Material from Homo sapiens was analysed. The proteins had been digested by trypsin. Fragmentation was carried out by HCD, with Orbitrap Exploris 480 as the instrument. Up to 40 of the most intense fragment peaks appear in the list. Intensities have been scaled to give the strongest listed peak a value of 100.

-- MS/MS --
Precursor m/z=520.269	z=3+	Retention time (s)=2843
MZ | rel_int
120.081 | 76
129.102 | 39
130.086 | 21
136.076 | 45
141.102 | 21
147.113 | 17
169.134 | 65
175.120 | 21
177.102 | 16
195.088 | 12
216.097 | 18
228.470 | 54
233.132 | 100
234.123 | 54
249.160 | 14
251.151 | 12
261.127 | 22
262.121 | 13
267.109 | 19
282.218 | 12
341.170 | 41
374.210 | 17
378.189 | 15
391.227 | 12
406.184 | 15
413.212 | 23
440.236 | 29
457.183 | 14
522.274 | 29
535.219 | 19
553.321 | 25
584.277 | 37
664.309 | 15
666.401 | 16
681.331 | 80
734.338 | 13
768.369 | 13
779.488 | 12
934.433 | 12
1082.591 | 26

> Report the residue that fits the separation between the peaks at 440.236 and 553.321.
Gap: 113.085 | Match: leucine or isoleucine (L/I) | Residue mass: 113.084

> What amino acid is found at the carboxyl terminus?
Arginine, i.e. R.

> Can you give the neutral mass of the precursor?
1557.785 Da = 3 × (m/z − 1.00728).

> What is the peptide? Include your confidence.
NFSQSSELLLHQR
Estimated confidence: 0.99

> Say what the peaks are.
120.081 = Imm-F; 175.120 = y1; 234.123 = a2; 262.121 = b2; 440.236 = y3; 553.321 = y4; 666.401 = y5; 779.488 = y6; 1082.591 = y9

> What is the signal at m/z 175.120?
Peak m/z 175.120 -> y1: the last residue (R), charge 1+.

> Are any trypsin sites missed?
No missed sites.

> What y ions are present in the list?
y1, y3, y4, y5, y6 and y9.

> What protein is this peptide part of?
Zinc finger protein 239 (ZNF239, Q16600), residues 215 to 227.